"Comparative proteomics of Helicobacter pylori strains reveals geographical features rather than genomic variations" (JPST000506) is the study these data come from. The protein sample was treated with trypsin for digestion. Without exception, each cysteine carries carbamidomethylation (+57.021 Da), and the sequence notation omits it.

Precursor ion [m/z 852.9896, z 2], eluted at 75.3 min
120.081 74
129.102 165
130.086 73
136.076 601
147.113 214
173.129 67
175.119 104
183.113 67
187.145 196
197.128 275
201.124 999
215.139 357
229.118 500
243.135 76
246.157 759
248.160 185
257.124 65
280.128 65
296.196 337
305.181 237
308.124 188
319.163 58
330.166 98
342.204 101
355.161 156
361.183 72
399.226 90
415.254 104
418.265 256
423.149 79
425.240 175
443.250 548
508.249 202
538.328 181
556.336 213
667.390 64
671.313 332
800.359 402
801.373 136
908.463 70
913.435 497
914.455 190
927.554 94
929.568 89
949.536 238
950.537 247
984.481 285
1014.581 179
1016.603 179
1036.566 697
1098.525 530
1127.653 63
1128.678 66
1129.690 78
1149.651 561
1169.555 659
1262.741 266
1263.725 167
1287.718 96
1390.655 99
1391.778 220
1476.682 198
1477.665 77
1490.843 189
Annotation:
- 147.113: y1 +K
- 248.160: y2 +T
- 305.181: y3 +G
- 418.265: y4 +L
- 949.536: y9
- 1036.566: y10 +S
- 1149.651: y11 +I
- 1262.741: y12 +L
- 1391.778: y13 +E
- 1490.843: y14 +V
- 215.139: b2 +IT
- 443.250: b4 +VE
- 556.336: b5 +L
- 1287.718: b12
- 129.102: y1-H2O
- 130.086: y1-NH3
- 197.128: b2-H2O
- 296.196: b3-H2O
- 425.240: b4-H2O
- 538.328: b5-H2O
- 187.145: a2
- 415.254: a4
- 330.166: internal-TVE
- 342.204: internal-VEL
- 950.537: y9 isotope
Candidate: ITVELISPVALELGTK and a sodium ion in place of a proton (+21.982 Da), position not fixed by the fragments
Est. probability: 90%
Also possible: -
Taxon: Helicobacter pylori; Observed mass: 1703.965 Da